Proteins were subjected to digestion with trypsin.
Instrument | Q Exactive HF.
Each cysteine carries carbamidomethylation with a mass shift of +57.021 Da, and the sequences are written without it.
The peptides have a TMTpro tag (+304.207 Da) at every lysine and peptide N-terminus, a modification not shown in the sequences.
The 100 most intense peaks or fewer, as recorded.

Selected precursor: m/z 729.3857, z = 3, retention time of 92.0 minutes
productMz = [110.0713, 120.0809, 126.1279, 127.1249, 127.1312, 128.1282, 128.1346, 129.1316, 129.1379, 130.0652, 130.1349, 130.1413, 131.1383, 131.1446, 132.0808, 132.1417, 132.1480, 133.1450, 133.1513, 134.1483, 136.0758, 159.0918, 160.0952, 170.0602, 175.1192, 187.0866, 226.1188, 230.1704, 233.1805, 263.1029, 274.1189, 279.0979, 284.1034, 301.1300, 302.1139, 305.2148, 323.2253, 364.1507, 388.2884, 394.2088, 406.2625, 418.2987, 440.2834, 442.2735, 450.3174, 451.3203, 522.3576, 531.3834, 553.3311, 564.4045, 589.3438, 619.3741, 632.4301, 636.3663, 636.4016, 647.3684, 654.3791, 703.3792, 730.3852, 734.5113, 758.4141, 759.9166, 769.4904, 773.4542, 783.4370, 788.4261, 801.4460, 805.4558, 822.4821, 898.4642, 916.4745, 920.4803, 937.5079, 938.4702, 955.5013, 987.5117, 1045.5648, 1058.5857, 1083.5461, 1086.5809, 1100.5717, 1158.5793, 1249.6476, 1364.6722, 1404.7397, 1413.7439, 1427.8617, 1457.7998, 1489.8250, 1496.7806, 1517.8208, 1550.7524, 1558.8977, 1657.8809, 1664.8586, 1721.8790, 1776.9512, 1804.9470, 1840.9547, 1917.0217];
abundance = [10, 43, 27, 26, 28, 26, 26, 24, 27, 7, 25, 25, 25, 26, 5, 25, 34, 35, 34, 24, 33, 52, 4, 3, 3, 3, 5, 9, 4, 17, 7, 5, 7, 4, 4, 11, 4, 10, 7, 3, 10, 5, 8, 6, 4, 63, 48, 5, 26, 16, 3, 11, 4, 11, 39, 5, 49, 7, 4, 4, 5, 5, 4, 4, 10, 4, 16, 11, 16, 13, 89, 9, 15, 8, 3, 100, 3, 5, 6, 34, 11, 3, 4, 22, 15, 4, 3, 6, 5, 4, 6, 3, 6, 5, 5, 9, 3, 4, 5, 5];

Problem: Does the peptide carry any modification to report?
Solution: No, none.

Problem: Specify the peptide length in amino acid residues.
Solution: A total of 13 residues.

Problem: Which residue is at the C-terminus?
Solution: Lysine, symbol K.

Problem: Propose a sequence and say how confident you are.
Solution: TFTFDAVYDWNAK
Conf.: 99%

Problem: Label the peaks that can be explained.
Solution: 451.3203 = y1 +K, 522.3576 = y2 +A, 636.4016 = y3 +N, 822.4821 = y4 +W, 937.5079 = y5 +D, 1100.5717 = y6 +Y, 406.2625 = b1 +T, 553.3311 = b2 +F, 654.3791 = b3 +T, 801.4460 = b4 +F, 916.4745 = b5 +D, 987.5117 = b6 +A, 1086.5809 = b7 +V, 1249.6476 = b8 +Y, 1364.6722 = b9 +D, 1550.7524 = b10 +W, 619.3741 = y3-NH3, 805.4558 = y4-NH3, 920.4803 = y5-NH3, 1083.5461 = y6-NH3, 636.3663 = b3-H2O, 783.4370 = b4-H2O, 898.4642 = b5-H2O, 773.4542 = a4, 1058.5857 = a7, 263.1029 = internal FD, 274.1189 = internal DW-CO, 279.0979 = internal YD, 301.1300 = internal WN, 302.1139 = internal DW, 364.1507 = internal TFD, 120.0809 = immonium F, 136.0758 = immonium Y, 159.0918 = immonium W, 305.2148 = whole tag, 126.1279 = tag reporter, 127.1249 = tag reporter, 127.1312 = tag reporter, 128.1282 = tag reporter, 128.1346 = tag reporter, 129.1316 = tag reporter, 129.1379 = tag reporter, 130.1349 = tag reporter, 130.1413 = tag reporter, 131.1383 = tag reporter, 131.1446 = tag reporter, 132.1417 = tag reporter, 132.1480 = tag reporter, 133.1450 = tag reporter, 133.1513 = tag reporter, 134.1483 = tag reporter, 160.0952 = immonium W 13C

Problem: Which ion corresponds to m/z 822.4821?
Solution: The peak at m/z 822.4821 belongs to y4, i.e. the last 4 residues (WNAK), charge 1+.

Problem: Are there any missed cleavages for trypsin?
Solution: Zero missed sites.

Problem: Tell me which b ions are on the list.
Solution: b1, b2, b3, b4, b5, b6, b7, b8, b9 and b10.

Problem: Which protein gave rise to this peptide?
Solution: Kinesin-like protein (Kif3b, A0ABK0LAF7), residues 56 to 68.